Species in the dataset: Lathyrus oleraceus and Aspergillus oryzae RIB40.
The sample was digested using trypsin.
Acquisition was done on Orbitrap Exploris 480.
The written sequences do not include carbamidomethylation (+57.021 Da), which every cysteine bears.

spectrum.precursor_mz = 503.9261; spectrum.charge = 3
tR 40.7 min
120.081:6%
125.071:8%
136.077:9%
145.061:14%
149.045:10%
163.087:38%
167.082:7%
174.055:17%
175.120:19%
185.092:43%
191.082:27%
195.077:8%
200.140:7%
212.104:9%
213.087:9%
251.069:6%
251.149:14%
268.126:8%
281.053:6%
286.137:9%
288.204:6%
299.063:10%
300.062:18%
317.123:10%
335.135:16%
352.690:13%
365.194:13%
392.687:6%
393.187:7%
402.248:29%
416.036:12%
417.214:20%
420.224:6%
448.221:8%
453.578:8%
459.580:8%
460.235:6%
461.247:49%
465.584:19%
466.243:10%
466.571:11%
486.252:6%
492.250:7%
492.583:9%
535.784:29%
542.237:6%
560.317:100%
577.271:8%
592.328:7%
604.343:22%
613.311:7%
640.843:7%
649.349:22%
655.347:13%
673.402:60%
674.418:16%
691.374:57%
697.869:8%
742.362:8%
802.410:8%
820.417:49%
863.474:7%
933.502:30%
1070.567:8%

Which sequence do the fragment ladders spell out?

The precursor m/z of 503.9261 at charge 3+ translates to a neutral mass of 1508.756 Da.

y ladder from the C-terminus, baseline water + proton = 19.018:
y1 175.120: +156.102 = R
y2 288.204: +113.084 = L/I
y3 402.248: +114.044 = N
y5 604.343: +202.095 = a gap (could be A + M, or T + T, in either order)
y6 691.374: +87.031 = S
y7 820.417: +129.043 = E
y8 933.502: +113.085 = L/I
y9 1070.567: +137.065 = H
Intact peptide (MH+) less the final y ion: 439.20 = a stretch that the mass alone does not identify

Take a proton (1.007) as the start and read the b series from the N-terminus:
b2 213.087: +212.080 = a gap (could be D + P, in either order)
b? 577.271: +364.184 = a stretch that the mass alone does not identify

The complement of y 1070.567 lies 227.12 from b 213.087: a gap (could be L/I + N, or Q + V, in either order)

These singly charged ions give only part of the sequence: [212.080][227.12]HLES[202.095]NLR. L stands for leucine or isoleucine, which have the same mass.

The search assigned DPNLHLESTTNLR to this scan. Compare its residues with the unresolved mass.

- DP: calculated 212.080, observed 212.080
- NL: calculated 227.127, observed 227.12
- TT: calculated 202.095, observed 202.095
Whole peptide: calculated 1508.758 Da, measured 1508.756.

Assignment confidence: 0.99
Annotation: 175.120 -> y(1); 185.092 -> a(2); 195.077 -> b(2)-18; 213.087 -> b(2); 288.204 -> y(2); 365.194 -> int NLH; 402.248 -> y(3); 465.584 -> y(12)^3+; 535.784 -> y(9)^2+; 577.271 -> b(5); 592.328 -> y(10)^2+; 604.343 -> y(5); 640.843 -> y(11)-17^2+; 649.349 -> y(11)^2+; 691.374 -> y(6); 697.869 -> y(12)^2+; 802.410 -> y(7)-18; 820.417 -> y(7); 933.502 -> y(8); 1070.567 -> y(9)